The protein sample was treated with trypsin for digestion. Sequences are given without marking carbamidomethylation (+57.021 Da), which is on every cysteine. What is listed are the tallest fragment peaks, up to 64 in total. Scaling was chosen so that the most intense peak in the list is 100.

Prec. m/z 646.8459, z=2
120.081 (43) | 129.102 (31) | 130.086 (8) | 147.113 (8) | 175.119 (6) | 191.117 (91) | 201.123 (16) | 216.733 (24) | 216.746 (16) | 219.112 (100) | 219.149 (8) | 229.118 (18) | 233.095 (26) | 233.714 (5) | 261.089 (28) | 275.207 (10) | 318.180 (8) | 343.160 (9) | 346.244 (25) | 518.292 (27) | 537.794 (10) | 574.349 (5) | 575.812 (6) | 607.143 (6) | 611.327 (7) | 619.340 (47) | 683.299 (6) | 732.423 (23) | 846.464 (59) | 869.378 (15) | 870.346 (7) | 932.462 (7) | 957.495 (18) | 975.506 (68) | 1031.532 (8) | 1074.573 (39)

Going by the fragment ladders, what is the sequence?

The precursor's neutral mass is 1291.677 Da, given m/z 646.8459 and charge 2+.

From the C-terminus, the y series, with water plus one proton (19.018) as its origin:
y1 147.113: +128.095 = K
y2 275.207: +128.094 = K
y3 346.244: +71.037 = A
y5 518.292: +172.048 = maybe D + G; order not shown
y6 619.340: +101.048 = T
y7 732.423: +113.083 = L/I
y8 846.464: +114.041 = N
y9 975.506: +129.042 = E
y10 1074.573: +99.067 = V
From the last y ion to the intact peptide (MH+): 218.11 = maybe A + F; order not shown

b series from the N-terminal end, starting value H+ (1.007):
b2 219.112: +218.105 = maybe A + F; order not shown
b3 318.180: +99.068 = V

Together the steps give [218.105]VENLT[172.048]AKK, with each open stretch written as its mass. Each L may be isoleucine.

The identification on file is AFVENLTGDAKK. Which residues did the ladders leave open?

Gap 218.105 -> AF (218.106)
Gap 172.048 -> GD (172.048)
Total: 1291.677 Da calculated, 1291.677 Da from the precursor.

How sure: 0.99
Peak assignments: imm F (120.081), y1-H2O (129.102), y1-NH3 (130.086), y1 (147.113), a2 (191.117), VE-CO internal (201.123), b2 (219.112), VE internal (229.118), y2 (275.207), b3 (318.180), VEN internal (343.160), y3 (346.244), y5 (518.292), y10++ (537.794), y11++ (611.327), y6 (619.340), y7 (732.423), y8 (846.464), y9-H2O (957.495), y9 (975.506), y10 (1074.573)